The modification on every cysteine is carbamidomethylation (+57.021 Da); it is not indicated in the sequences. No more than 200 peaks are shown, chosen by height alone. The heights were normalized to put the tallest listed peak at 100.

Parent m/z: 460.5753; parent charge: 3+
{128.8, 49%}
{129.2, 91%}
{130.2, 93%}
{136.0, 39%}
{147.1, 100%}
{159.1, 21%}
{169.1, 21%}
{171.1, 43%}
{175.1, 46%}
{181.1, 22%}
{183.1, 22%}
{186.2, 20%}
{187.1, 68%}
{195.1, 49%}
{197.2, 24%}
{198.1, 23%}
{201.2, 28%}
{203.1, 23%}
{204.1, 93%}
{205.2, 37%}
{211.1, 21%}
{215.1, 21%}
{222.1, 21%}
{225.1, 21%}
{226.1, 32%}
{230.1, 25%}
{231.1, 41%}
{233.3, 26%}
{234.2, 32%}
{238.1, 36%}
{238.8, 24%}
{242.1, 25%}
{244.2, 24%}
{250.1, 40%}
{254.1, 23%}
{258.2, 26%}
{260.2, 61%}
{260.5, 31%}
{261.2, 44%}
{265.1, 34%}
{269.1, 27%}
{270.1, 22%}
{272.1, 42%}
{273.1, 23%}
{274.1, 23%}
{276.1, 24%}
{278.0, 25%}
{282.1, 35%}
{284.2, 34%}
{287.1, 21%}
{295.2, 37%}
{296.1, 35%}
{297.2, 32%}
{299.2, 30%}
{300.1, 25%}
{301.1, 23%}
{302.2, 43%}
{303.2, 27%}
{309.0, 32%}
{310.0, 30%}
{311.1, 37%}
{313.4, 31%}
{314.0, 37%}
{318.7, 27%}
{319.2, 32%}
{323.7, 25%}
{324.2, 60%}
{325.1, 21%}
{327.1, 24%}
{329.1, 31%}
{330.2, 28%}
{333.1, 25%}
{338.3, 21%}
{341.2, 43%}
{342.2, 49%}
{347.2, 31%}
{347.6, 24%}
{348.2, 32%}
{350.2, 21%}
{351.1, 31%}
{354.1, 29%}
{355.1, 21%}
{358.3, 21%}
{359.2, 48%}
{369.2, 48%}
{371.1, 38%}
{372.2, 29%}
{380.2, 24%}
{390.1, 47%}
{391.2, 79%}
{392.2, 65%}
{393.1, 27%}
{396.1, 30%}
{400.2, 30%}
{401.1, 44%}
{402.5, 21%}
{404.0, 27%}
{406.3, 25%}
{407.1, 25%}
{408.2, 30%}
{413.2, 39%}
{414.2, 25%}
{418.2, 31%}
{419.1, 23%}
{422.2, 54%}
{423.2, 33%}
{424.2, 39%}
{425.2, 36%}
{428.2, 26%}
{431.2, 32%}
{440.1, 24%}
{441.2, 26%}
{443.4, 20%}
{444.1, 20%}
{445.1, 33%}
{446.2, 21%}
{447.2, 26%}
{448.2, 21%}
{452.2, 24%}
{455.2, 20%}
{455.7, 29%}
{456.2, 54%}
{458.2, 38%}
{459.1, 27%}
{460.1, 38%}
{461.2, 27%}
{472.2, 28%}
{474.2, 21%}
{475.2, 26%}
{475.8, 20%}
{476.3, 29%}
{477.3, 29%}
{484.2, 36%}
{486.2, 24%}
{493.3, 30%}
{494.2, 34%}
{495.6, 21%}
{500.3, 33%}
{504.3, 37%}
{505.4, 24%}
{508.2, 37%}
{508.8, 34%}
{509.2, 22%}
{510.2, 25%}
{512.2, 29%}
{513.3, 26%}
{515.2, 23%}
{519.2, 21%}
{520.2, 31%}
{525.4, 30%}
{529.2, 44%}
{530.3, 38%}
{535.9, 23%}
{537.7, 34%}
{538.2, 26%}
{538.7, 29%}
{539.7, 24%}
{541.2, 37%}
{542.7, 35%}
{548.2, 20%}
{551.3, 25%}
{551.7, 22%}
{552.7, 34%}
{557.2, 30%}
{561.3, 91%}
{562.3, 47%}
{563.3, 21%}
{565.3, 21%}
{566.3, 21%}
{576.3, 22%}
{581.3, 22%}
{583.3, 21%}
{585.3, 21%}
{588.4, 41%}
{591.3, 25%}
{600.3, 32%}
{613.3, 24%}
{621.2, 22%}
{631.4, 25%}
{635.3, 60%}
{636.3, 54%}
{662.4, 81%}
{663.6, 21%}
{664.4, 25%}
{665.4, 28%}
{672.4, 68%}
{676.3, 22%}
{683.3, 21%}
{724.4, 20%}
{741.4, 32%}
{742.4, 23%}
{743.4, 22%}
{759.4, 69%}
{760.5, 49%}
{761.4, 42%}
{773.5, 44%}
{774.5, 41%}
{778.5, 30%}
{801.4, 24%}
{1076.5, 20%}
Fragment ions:
147.1	y1 +K
260.2	y2 +L
391.2	y3 +M
504.3	y4 +L
561.3	y5 +G
662.4	y6 +T
759.4	y7 +P
380.2	y7²⁺
431.2	y8²⁺ +T
520.2	b4
621.2	b5 +T
242.1	y2-H2O
Peptide: M(ox)M(ox)KPTPTGLMLK
Match confidence: confident
Alternative assignments: nothing close
Modifications: oxidation on M1 and oxidation on M2
Mass error: +1.3 ppm
Cleavages seen: 8 of 11
From protein: thiosulfate sulfurtransferase (Tery_4532, Q10W62)
Protein's organism: Trichodesmium erythraeum
Stretches of unproven order: M1-P4

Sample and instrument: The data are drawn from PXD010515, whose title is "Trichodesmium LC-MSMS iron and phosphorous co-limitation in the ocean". Derived from Trichodesmium erythraeum IMS101. Experimental condition: strain: IMS101. Proteolytic enzyme: trypsin. MS used: Orbitrap Fusion. Fragment tolerance: 0.5 m/z.